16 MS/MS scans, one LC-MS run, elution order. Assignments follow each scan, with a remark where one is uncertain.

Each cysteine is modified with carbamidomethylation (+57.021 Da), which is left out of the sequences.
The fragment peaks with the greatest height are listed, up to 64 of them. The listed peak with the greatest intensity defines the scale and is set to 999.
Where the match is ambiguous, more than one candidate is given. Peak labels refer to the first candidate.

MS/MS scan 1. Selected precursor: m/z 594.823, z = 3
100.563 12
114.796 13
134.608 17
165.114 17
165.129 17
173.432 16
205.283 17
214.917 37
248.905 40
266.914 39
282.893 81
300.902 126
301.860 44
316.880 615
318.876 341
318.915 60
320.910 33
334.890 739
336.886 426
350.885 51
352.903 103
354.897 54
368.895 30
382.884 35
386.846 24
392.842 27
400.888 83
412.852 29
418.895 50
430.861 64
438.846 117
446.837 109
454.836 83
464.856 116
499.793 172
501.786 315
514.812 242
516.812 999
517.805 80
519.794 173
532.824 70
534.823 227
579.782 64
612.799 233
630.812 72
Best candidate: not identified

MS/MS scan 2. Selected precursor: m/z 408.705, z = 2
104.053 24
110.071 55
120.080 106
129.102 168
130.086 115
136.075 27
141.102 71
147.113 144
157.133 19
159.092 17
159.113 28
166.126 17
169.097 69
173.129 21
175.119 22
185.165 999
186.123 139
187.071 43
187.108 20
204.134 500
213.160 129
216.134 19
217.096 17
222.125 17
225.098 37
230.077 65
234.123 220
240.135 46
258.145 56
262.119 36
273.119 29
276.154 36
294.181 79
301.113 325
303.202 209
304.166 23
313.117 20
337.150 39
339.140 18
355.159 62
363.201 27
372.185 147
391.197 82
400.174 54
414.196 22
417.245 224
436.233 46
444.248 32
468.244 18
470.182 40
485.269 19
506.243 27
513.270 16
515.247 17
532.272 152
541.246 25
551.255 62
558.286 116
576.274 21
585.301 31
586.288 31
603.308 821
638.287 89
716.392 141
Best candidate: unknown

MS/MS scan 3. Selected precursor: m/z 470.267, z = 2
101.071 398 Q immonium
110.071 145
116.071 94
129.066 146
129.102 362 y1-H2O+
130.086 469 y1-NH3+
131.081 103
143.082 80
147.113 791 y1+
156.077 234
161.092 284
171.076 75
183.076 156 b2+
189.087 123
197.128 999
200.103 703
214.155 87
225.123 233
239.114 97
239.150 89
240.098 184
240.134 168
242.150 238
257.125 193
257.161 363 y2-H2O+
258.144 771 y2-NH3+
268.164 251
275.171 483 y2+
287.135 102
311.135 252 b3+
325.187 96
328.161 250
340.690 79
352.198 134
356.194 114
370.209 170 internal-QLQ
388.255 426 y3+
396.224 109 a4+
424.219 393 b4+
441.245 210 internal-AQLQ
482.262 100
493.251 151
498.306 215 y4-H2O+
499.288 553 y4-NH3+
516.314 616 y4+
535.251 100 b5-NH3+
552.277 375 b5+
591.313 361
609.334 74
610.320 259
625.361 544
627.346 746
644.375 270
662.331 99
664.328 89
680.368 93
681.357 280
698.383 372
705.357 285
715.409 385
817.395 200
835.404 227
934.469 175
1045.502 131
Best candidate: (pyro)-QAQLQIQK [weak]; or (pyro)-QAQQLIQK [very weak]

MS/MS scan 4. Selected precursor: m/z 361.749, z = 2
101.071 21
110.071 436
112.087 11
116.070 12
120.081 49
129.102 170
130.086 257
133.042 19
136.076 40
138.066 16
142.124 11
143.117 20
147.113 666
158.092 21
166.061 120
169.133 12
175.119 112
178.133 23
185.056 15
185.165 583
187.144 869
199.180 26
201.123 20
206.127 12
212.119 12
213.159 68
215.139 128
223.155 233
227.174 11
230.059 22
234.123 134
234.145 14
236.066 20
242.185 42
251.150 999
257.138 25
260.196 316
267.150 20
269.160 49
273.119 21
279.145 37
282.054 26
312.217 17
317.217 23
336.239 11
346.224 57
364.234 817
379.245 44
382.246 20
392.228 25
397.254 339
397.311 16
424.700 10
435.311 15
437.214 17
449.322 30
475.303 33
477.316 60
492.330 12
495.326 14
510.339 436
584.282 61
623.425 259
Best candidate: unidentified

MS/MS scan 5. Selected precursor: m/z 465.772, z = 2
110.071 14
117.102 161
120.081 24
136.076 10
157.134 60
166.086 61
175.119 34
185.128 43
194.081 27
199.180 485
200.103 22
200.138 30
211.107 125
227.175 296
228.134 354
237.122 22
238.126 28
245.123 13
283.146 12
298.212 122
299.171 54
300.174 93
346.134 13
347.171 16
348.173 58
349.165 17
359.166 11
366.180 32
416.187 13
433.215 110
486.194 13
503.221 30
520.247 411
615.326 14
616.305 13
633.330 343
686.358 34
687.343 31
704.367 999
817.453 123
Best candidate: unidentified

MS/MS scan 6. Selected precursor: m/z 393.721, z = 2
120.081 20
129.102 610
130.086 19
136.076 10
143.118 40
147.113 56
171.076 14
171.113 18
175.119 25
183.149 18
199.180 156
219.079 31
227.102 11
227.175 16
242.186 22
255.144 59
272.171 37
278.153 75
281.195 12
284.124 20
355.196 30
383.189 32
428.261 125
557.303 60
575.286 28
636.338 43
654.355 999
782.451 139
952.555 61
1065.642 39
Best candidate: not identified

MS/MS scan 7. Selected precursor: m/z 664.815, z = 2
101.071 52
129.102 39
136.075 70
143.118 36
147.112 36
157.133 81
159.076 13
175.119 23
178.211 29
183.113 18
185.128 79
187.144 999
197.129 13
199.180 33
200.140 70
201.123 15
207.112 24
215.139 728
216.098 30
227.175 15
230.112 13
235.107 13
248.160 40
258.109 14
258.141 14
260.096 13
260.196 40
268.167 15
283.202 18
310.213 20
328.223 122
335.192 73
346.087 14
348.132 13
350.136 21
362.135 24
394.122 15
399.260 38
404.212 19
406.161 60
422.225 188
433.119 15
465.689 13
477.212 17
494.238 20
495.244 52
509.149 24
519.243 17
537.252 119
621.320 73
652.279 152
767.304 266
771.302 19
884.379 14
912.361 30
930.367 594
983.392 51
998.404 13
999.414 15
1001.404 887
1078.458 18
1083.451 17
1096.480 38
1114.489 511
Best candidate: not identified

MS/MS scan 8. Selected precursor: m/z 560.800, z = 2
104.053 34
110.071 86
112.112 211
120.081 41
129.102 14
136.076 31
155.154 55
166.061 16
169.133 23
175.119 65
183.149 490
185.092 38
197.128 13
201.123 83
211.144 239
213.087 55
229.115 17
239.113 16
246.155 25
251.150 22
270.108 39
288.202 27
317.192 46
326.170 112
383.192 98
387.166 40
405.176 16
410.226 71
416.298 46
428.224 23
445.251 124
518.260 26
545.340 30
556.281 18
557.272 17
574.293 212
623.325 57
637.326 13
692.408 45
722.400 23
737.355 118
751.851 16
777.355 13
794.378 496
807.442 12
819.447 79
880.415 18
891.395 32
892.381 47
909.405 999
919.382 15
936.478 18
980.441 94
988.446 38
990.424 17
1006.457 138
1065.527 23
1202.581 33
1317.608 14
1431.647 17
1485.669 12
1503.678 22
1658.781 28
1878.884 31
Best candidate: no confident match

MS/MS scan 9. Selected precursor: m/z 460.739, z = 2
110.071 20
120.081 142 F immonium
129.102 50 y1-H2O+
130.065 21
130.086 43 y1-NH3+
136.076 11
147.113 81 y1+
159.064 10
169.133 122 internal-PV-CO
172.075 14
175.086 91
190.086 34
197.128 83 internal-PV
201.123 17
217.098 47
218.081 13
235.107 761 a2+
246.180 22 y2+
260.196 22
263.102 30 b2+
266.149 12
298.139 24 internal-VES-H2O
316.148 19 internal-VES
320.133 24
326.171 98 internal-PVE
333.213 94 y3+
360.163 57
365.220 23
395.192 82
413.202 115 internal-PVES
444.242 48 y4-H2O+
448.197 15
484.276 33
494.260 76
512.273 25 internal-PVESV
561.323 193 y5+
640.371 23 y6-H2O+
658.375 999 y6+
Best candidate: DFPVESVK [strong]

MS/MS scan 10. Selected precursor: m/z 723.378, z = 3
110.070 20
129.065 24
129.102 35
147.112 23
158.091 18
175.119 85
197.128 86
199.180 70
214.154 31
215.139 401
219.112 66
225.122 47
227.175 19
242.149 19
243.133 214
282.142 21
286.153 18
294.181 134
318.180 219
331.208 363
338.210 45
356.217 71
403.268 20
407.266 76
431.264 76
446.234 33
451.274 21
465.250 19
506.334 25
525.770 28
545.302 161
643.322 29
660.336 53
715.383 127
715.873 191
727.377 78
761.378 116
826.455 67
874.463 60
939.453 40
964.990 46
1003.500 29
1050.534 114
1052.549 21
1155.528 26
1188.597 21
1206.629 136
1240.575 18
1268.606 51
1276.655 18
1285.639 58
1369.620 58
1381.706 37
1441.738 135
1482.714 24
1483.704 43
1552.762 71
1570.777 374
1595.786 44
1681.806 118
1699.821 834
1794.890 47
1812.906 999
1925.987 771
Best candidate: no confident match

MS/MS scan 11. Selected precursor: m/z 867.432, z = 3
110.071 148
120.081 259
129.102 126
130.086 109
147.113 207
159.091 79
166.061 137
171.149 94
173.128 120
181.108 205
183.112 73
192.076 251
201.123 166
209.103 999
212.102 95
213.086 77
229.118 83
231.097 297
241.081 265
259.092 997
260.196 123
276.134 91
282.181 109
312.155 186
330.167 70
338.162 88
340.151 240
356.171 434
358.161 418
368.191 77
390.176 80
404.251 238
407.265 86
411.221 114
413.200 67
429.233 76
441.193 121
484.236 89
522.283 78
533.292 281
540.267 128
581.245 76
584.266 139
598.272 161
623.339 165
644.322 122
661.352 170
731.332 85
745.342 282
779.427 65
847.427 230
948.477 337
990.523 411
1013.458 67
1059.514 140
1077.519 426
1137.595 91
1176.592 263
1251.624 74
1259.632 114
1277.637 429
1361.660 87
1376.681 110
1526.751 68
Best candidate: no reliable match

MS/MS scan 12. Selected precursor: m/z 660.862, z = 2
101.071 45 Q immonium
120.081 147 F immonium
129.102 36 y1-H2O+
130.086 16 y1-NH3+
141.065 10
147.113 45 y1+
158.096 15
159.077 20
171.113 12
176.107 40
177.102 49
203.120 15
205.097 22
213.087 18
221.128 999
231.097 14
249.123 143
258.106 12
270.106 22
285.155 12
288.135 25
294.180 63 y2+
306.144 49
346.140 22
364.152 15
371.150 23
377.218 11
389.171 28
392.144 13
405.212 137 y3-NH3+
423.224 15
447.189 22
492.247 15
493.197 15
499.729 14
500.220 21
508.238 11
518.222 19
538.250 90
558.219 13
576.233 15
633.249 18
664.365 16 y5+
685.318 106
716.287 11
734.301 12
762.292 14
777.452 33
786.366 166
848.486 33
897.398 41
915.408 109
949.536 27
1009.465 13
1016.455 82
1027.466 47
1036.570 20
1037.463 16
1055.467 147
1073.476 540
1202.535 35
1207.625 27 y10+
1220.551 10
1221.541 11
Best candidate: LQSLQSELQFK [very weak]; or ISKQEAQELFK [very weak]

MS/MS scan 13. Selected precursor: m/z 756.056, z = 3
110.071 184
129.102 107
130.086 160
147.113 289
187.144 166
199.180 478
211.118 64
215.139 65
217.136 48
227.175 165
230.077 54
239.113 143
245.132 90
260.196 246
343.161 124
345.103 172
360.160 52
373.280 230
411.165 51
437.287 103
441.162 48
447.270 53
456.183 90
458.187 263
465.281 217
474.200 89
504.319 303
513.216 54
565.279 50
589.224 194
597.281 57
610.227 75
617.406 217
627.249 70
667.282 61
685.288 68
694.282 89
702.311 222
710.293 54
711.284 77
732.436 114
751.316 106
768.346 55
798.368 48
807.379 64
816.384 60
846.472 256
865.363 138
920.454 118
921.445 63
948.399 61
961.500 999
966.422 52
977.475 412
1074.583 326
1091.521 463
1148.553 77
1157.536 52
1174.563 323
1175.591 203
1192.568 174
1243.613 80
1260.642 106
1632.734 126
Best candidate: no peptide assigned

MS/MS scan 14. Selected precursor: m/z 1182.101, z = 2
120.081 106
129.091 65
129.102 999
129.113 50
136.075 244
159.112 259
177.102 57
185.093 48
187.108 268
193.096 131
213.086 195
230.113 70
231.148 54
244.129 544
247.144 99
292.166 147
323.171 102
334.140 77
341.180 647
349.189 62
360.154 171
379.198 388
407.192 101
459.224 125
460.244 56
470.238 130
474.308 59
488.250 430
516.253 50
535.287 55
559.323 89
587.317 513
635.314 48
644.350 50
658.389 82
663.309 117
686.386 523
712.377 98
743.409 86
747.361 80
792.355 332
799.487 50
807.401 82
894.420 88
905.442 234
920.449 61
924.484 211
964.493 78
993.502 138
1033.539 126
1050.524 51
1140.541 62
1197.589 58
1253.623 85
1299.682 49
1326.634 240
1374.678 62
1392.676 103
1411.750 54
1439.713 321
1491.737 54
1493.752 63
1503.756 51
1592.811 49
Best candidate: unassigned

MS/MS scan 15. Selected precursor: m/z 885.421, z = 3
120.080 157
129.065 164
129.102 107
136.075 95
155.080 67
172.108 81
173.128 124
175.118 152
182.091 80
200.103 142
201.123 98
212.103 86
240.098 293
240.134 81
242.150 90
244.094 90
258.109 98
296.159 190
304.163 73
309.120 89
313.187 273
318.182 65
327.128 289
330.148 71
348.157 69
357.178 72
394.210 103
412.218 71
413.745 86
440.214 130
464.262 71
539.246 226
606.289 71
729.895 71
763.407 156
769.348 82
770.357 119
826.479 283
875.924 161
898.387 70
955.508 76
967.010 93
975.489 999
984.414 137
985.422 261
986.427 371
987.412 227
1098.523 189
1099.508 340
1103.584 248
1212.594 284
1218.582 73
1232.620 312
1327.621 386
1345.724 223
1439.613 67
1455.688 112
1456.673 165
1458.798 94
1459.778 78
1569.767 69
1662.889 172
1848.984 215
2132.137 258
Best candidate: unknown

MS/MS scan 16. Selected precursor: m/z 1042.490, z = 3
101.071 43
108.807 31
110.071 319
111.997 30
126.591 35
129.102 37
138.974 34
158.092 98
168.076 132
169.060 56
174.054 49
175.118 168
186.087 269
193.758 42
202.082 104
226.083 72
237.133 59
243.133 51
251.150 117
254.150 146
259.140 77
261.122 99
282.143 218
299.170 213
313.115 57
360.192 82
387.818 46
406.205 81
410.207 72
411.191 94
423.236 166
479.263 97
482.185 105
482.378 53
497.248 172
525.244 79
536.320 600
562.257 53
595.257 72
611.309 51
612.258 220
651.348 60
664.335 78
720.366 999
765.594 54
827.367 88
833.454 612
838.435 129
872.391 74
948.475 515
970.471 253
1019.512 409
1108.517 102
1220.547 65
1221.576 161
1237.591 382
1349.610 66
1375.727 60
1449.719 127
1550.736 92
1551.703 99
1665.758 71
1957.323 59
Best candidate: not identified

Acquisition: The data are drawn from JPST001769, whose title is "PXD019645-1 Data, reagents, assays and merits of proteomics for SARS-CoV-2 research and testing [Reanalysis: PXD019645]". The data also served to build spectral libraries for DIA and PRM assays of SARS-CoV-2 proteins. enzyme=trypsin. The data come from Orbitrap Fusion Lumos.